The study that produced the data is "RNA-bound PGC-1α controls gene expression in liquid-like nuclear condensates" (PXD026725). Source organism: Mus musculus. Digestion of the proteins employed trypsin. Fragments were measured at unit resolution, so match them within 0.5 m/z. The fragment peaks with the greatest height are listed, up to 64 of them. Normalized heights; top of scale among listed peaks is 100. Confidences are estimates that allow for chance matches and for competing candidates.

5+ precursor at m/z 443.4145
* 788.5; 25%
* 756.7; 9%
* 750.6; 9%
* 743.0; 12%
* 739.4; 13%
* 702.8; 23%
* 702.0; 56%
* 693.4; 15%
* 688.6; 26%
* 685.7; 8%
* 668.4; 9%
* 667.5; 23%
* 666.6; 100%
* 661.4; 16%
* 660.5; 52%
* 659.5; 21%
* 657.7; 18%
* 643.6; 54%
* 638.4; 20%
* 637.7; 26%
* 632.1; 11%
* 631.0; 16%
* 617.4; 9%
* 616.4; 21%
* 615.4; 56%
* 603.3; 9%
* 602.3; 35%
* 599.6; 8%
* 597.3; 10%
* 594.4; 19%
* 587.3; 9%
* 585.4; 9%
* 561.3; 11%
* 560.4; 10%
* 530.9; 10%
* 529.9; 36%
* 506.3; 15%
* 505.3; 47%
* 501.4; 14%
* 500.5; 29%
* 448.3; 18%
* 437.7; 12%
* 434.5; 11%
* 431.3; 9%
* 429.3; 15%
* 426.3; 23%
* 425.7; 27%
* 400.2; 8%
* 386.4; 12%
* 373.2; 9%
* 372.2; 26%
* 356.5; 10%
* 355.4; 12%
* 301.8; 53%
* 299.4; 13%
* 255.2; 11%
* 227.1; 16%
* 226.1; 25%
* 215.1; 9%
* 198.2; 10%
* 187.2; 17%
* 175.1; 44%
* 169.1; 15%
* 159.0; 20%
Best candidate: VDANRTGPAGSEYRHPGASDR - firm, 99%
Modifications: none | Error: -0.4 ppm | Explained intensity: 40% | Cleavages seen: 13 of 20 | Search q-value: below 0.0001
What each peak is: {"175.1": "y(1)", "187.2": "a(2)", "215.1": "b(2)", "301.8": "y(6)++", "400.2": "b(4)", "448.3": "y(4)", "505.3": "y(5)", "506.3": "y(5) M+1", "529.9": "y(9)++", "594.4": "y(10)++", "602.3": "y(6)", "603.3": "y(6) M+1", "643.6": "y(18)+++", "666.6": "y(12)++", "702.0": "y(13)++", "739.4": "y(7)", "750.6": "y(14)++"}